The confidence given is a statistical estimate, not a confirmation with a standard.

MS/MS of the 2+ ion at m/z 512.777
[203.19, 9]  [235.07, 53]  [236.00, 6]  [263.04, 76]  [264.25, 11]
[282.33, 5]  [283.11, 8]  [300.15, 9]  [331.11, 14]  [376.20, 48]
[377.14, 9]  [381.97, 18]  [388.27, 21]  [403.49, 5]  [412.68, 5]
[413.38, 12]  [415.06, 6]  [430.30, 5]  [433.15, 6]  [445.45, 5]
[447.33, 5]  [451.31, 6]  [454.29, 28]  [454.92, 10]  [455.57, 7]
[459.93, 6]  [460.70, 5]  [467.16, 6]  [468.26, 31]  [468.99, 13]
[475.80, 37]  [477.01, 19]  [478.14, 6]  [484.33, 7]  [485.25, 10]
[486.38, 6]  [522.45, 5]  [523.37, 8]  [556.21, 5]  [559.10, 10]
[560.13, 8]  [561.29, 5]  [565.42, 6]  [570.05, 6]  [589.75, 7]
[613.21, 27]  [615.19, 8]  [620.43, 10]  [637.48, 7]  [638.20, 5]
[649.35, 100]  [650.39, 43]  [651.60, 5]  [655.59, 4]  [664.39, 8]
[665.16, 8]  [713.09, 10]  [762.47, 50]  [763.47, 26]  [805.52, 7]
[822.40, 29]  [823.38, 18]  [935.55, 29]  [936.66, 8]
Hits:
1. DFLFNGKLA 99%
Modified residues: none | Molecular formula: C49H73N11O13 | Matched intensity: 61% | Bond coverage: 7 of 8 | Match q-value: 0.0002 | From protein: Lanosterol 14-alpha demethylase erg11 (erg11, Q09736) | Position in protein: 87-95 | Measured neutral mass: 1023.539 Da
Fragment annotation:
[203.19, 9](y2)  [235.07, 53](a2)  [236.00, 6](unassigned)  [263.04, 76](b2)  [264.25, 11](unassigned)
[282.33, 5](unassigned)  [283.11, 8](unassigned)  [300.15, 9](unassigned)  [331.11, 14](y3)  [376.20, 48](b3)
[377.14, 9](b3 13C)  [381.97, 18](y7 2+)  [388.27, 21](y4)  [403.49, 5](unassigned)  [412.68, 5](unassigned)
[413.38, 12](unassigned)  [415.06, 6](unassigned)  [430.30, 5](unassigned)  [433.15, 6](unassigned)  [445.45, 5](unassigned)
[447.33, 5](unassigned)  [451.31, 6](unassigned)  [454.29, 28](unassigned)  [454.92, 10](unassigned)  [455.57, 7](unassigned)
[459.93, 6](unassigned)  [460.70, 5](unassigned)  [467.16, 6](unassigned)  [468.26, 31](b8 2+)  [468.99, 13](unassigned)
[475.80, 37](unassigned)  [477.01, 19](unassigned)  [478.14, 6](unassigned)  [484.33, 7](y5-H2O)  [485.25, 10](y5-NH3)
[486.38, 6](unassigned)  [522.45, 5](unassigned)  [523.37, 8](b4)  [556.21, 5](unassigned)  [559.10, 10](unassigned)
[560.13, 8](unassigned)  [561.29, 5](unassigned)  [565.42, 6](unassigned)  [570.05, 6](unassigned)  [589.75, 7](unassigned)
[613.21, 27](unassigned)  [615.19, 8](unassigned)  [620.43, 10](unassigned)  [637.48, 7](unassigned)  [638.20, 5](unassigned)
[649.35, 100](y6)  [650.39, 43](y6 13C)  [651.60, 5](unassigned)  [655.59, 4](unassigned)  [664.39, 8](unassigned)
[665.16, 8](unassigned)  [713.09, 10](unassigned)  [762.47, 50](y7)  [763.47, 26](y7 13C)  [805.52, 7](unassigned)
[822.40, 29](b7)  [823.38, 18](b7 13C)  [935.55, 29](b8)  [936.66, 8](b8 13C)

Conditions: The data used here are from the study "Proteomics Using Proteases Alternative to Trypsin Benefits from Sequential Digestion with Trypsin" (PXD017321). The biological material was derived from Schizosaccharomyces pombe OY26. The sample: strain: oy26; material: whole cell lysate; extract: in-gel digest with AspN. Digested with Asp-N. Mass spectrometer LTQ Orbitrap Elite, fragmentation CID. The fragment scans are low resolution (about ±0.5 m/z).